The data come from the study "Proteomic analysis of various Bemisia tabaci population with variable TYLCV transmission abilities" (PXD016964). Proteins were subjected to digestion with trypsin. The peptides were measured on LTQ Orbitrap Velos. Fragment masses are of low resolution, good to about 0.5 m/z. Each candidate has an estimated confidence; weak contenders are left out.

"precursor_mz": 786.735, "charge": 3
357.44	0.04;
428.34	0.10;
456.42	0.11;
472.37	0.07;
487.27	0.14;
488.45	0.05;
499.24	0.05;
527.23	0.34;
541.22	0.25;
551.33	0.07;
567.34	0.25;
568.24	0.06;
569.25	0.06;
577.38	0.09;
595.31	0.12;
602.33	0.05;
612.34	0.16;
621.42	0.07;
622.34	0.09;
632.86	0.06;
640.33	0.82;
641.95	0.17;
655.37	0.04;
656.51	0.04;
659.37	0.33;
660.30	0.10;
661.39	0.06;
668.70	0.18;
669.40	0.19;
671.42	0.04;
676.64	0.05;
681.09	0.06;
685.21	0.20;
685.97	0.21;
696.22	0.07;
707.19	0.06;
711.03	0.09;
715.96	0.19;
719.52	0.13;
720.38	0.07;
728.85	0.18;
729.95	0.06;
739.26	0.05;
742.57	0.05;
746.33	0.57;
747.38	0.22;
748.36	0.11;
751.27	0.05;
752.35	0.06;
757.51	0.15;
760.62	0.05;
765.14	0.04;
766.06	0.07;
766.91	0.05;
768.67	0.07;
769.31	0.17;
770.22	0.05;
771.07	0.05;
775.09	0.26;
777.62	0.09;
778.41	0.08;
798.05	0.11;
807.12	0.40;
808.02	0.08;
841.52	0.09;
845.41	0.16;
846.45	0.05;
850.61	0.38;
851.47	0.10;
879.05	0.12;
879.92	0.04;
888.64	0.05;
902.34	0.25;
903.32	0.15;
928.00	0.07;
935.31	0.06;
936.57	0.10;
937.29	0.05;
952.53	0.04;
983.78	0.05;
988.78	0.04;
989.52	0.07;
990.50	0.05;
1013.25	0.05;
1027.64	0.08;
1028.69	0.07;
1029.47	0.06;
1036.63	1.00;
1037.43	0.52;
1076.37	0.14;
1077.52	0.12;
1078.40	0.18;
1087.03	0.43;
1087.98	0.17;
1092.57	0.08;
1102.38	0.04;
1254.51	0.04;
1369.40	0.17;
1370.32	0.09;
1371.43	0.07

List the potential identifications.
1) GKTPAEAQKELESSGVSGDALQR (99%)

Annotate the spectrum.
y4 (487.27) | y5 (602.33) | y6 (659.37) | y7 (746.33) | y8 (845.41) | y9 (902.34) | y10 (989.52) | y11 (1076.37) | y18++ (952.53) | y20++ (1036.63) | y21++ (1087.03) | b7 (655.37) | b9++ (456.42) | b11++ (577.38) | b12++ (641.95) | b12+++ (428.34) | b13++ (685.21) | b15++ (757.51) | b16++ (807.12) | b17++ (850.61) | b19++ (936.57) | b22++ (1092.57) | b16-H2O++ (798.05) | b17-H2O++ (841.52) | b17+++ or b6-NH3 (567.34) | b14++ or b22+++ (728.85) | b18++ or y17-H2O++ (879.05) | y4 isotope (488.45) | y6 isotope (660.30) | y7 isotope (747.38) | y8 isotope (846.45) | y9 isotope (903.32) | y10 isotope (990.50) | y11 isotope (1077.52)

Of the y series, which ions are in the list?
y4, y5, y6, y7, y8, y9, y10, y11, y18, y20 and y21.